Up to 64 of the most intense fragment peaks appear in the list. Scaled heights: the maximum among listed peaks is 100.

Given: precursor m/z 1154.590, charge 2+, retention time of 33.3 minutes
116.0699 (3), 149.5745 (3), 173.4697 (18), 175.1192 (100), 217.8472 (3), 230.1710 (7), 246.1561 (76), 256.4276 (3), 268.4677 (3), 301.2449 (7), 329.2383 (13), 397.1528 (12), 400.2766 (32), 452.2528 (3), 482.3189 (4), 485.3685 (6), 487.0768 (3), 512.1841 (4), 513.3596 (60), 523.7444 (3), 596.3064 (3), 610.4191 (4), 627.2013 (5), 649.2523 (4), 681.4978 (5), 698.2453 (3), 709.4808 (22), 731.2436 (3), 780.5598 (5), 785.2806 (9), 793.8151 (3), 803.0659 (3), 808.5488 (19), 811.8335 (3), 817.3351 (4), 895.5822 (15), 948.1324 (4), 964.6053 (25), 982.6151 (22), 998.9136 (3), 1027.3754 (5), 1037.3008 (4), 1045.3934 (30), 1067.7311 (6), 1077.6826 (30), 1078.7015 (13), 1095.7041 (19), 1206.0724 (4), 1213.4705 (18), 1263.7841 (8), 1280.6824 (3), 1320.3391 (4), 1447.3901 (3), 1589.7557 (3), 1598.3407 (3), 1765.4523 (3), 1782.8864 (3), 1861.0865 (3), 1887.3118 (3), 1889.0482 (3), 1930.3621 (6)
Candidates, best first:
* (+229.16)-VALPVVSSIPAPYSADDC(+47.98)AR: fairly confident, 90%
Mods: a TMT 6/10/11-plex tag on the N-terminus and trioxidation on C18
Calculated monoisotopic mass: 2307.1620 Da
Explained intensity: 79%
Bonds covered: 17 of 19
Measured neutral mass: 2307.165 Da
Stretches of unproven order: P10-A11, P12-Y13
Identified fragments: 175.1192 [y1 +R]; 246.1561 [y2 +A]; 397.1528 [y3 +C(+47.98)]; 512.1841 [y4 +D]; 627.2013 [y5 +D]; 698.2453 [y6 +A]; 785.2806 [y7 +S]; 1045.3934 [y9 +PY]; 1213.4705 [y11 +PA]; 329.2383 [b1 +(+229.16)-V]; 400.2766 [b2 +A]; 513.3596 [b3 +L]; 610.4191 [b4 +P]; 709.4808 [b5 +V]; 808.5488 [b6 +V]; 895.5822 [b7 +S]; 982.6151 [b8 +S]; 1095.7041 [b9 +I]; 1263.7841 [b11 +PA]; 1027.3754 [y9-H2O]; 964.6053 [b8-H2O]; 1077.6826 [b9-H2O]; 301.2449 [a1]; 485.3685 [a3]; 780.5598 [a6]; 230.1710 [whole tag]

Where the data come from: This one is from Chlamydomonas reinhardtii. Recorded for this sample: material: extracellular vesicles from culture medium. Cleaved with trypsin. Note that the data were acquired on Orbitrap Fusion with HCD fragmentation.